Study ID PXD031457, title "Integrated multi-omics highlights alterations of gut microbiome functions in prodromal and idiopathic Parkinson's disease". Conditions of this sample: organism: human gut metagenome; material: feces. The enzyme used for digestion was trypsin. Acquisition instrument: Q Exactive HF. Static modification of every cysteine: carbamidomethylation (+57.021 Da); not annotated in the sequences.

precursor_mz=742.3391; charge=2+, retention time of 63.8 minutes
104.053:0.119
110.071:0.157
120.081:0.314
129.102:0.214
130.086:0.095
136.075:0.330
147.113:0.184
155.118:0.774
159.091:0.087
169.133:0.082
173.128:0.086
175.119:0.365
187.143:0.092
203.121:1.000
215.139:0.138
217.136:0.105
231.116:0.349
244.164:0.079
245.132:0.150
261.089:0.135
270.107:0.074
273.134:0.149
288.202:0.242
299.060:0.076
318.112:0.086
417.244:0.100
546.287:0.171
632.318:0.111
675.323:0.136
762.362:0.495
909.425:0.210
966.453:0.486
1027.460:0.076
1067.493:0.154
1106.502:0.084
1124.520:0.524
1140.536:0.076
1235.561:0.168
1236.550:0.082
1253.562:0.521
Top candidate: VMEGTGFSEEELR (0.99)
Molecular formula: C62H98N16O24S | Precursor error: -1.6 ppm | Share of listed intensity explained: 64% | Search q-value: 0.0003 | Neutral mass: 1482.664 Da | Order not shown by the fragments: V1-M2
Peak annotations: {"Imm-M": 104.053, "Imm-F": 120.081, "y1+": 175.119, "a2+": 203.121, "b2+": 231.116, "int. ME": 261.089, "y2+": 288.202, "int. MEG": 318.112, "y3+": 417.244, "y4+": 546.287, "y5+": 675.323, "y6+": 762.362, "y7+": 909.425, "y8+": 966.453, "y9+": 1067.493, "y10-H2O+": 1106.502, "y10+": 1124.520, "y11-H2O+": 1235.561, "y11+": 1253.562}